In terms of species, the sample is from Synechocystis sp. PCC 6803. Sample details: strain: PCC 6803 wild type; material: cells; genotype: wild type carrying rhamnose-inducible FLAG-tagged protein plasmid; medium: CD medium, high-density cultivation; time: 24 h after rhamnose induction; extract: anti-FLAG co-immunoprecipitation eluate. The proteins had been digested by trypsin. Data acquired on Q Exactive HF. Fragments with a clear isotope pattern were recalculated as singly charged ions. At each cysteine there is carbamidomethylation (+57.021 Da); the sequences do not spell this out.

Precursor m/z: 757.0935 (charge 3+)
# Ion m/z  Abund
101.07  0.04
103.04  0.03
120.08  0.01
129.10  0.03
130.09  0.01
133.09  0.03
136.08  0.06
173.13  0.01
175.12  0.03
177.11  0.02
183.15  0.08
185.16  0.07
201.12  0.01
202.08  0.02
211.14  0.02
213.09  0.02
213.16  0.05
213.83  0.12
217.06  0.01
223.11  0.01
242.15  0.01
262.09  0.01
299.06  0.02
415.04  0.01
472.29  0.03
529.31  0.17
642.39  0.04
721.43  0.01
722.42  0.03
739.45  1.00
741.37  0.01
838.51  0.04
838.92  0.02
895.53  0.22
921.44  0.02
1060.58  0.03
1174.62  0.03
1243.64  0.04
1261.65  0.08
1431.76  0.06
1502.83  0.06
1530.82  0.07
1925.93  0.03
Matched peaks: y7 = 739.45, y9 = 895.53, y5 = 529.31, int. PI-CO = 183.15, b11 = 1261.65, a2 = 185.16, b14 = 1530.82, b13 = 1431.76, immonium Y = 136.08, a14 = 1502.83, b2 = 213.16, y6 = 642.39, b11-H2O = 1243.64, y8 = 838.51, immonium Q = 101.07, y7-NH3 = 722.42, b9 = 1060.58, y1 = 175.12, y4 = 472.29, b10 = 1174.62, int. PI = 211.14, int. NS = 202.08, int. SL = 201.12, int. LQ = 242.15, int. SL-CO = 173.13, y7-H2O = 721.43
Peptide: VLQGLRETYNSLGVPIGPTVR (almost certain, 99%)
Elemental formula: C101H169N29O30; Theoretical neutral mass: 2268.2590 Da; Error: -0.2 ppm; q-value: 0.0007; From protein: Allophycocyanin subunit beta-18 (apcF, P74551); Protein's organism: Synechocystis sp.; Precursor neutral mass: 2268.259 Da; Residues the ladder does not order: V1-L2, Q3-Y9, P18-V20